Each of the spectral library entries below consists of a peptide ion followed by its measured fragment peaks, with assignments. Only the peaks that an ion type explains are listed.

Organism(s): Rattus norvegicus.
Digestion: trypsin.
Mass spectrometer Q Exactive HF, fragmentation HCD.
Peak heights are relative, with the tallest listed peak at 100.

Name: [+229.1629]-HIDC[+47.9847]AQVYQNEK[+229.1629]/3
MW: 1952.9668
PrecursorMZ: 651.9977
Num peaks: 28
101.07 13 imm(Q)
110.07 11 imm(H)
136.08 62 imm(Y)
230.17 38 whole tag
292.13 10 int. YQ
298.17 14 b3++
365.21 6 y4-H2O++
367.23 13 b1
373.67 26 b4++
376.28 100 y1
409.19 19 b5++
473.22 17 b6++
480.32 16 b2
487.31 7 y2-H2O
505.32 22 y2
522.75 7 b7++
595.34 23 b3
602.34 7 y3-NH3
619.37 67 y3
729.41 5 y4-H2O
730.40 19 y4-NH3
746.33 14 b4
817.37 21 b5
893.46 6 y5-NH3
910.49 30 y5
945.43 19 b6
1009.56 7 y6
1044.51 7 b7
Assignment confidence: 0.90

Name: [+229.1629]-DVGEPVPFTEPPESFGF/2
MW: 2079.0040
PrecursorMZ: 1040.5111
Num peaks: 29
120.08 5 imm(F)
195.11 4 int. PP
199.11 3 int. EP-CO
223.11 4 y2
227.10 6 int. EP
230.17 6 whole tag
245.13 3 int. PF
324.16 19 int. EPP
345.20 8 b1
383.19 5 int. VGEP
411.19 13 int. PPES
444.27 10 b2
457.21 4 y4
475.22 6 int. PFTE
501.28 4 b3
558.26 4 int. PPESF
630.33 41 b4
683.30 7 y6
727.38 17 b5
762.34 4 y7-H2O
780.36 100 y7
798.46 16 a6
826.45 74 b6
1042.58 4 a8
1070.56 8 b8
1153.61 5 b9-H2O
1171.62 5 b9
1282.65 4 b10-H2O
1300.66 35 b10
Assignment confidence: 0.99

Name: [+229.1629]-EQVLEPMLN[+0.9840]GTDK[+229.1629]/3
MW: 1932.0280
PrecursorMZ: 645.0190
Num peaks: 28
102.06 12 imm(E)
201.11 19 int. PM-CO
229.10 29 int. PM
230.17 29 whole tag
243.13 5 int. LE
316.18 4 y4-H2O++
342.19 7 int. PML
359.21 5 b1
373.70 4 y5-H2O++
376.28 49 y1
439.25 6 y6++
487.27 18 b2
491.31 23 y2
558.34 6 a3
586.34 41 b3
592.35 14 y3
631.36 4 y4-H2O
649.37 25 y4
699.43 33 b4
746.39 16 y5-H2O
764.40 74 y5
828.47 100 b5
859.47 9 y6-H2O
877.48 23 y6
925.51 4 b6
1028.56 5 a7
1056.56 22 b7
1105.58 4 y8
Assignment confidence: 0.99

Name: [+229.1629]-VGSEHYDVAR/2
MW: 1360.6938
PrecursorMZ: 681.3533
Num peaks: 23
110.07 16 imm(H)
112.09 6 imm(R-NH3)
136.07 6 imm(Y)
158.09 7 y1-NH3
175.12 67 y1
229.13 5 y2-NH3
230.17 52 whole tag
246.15 6 y2
345.23 100 y3
370.20 5 b5++
451.73 4 b6++
509.25 44 b7++
558.78 12 b8++
594.29 7 b9++
602.34 11 b4
623.31 8 y5
672.84 8 precursor-NH3++
739.40 13 b5
760.38 21 y6
889.41 7 y7
902.44 7 b6
1017.49 54 b7
1187.59 13 b9
Assignment confidence: 0.99

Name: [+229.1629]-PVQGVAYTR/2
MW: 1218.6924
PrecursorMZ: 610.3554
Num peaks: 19
112.09 12 imm(R-NH3)
136.08 25 imm(Y)
158.09 10 y1-NH3
175.12 74 y1
230.17 100 whole tag
259.14 10 y2-NH3
276.17 6 y2
398.30 6 a2
422.21 7 y3-NH3
426.29 14 b2
554.35 13 b3
601.34 12 precursor-H2O++
601.84 13 precursor-NH3++
666.36 9 y6
710.45 10 b5
781.48 28 b6
893.48 6 y8
944.54 13 b7
1045.57 10 b8
Assignment confidence: 0.99

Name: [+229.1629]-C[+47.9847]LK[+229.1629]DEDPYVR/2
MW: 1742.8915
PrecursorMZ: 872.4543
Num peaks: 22
175.12 15 y1
230.17 15 whole tag
233.13 1 int. PY-CO
257.16 2 y2-NH3
261.12 2 int. PY
274.19 2 y2
381.16 4 b1
517.28 4 y4-NH3
534.30 100 y4
605.80 2 b6++
625.83 7 y8++
649.33 4 y5
682.38 7 y9++
717.36 7 int. K[+229.1629]DED
778.37 8 y6
863.45 2 precursor-H2O++
863.95 3 precursor-H2O++ 13C
893.40 5 y7
966.54 11 b4
1095.58 4 b5
1210.61 39 b6
1250.66 2 y8
Assignment confidence: 0.90